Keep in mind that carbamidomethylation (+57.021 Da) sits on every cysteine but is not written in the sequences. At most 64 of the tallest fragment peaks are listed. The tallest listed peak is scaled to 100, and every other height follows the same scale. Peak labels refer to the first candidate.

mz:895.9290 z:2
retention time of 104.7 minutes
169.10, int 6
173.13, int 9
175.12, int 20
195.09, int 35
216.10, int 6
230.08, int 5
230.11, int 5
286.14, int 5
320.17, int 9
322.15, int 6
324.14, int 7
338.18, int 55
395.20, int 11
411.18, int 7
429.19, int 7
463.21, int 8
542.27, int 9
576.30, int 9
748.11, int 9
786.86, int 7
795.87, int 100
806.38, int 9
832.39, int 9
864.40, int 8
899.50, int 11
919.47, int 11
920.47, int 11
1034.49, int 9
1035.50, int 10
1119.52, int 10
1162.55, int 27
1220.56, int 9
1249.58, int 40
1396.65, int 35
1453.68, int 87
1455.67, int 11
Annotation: 175.12 y1 +R; 463.21 y3 +CQ; 576.30 y4 +I; 806.38 y6 +TE; 919.47 y7 +L; 1034.49 y8 +D; 1162.55 y10 +GA; 1249.58 y11 +S; 1396.65 y12 +F; 1453.68 y13 +G; 795.87 y14²⁺ +H; 338.18 b3 +TVH; 395.20 b4 +G; 542.27 b5 +F; 786.86 y14-H2O²⁺; 320.17 b3-H2O; 173.13 a2; 195.09 int. HG; 216.10 int. SGA; 429.19 int. HGFS; 920.47 y7+i; 1035.50 y8+i
Hits:
* TVHGFSGADLTEICQR [99%]
Modified residues: only the fixed ones; Elemental formula: C75H119N23O26S; Error: +1.0 ppm; Matched intensity: 83%; Bonds covered: 11 of 15; Residues the ladder does not order: T1-V2, G7-A8, T11-E12, C14-Q15

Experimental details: Recorded for this sample: organism: marine phytoplankton community (marine metagenome); material: seawater particulate biomass on GFF filter; setting: coastal Antarctic surface ocean, shipboard incubation; treatment: unamended control. Digestion enzyme: trypsin. Instrument | Orbitrap Fusion.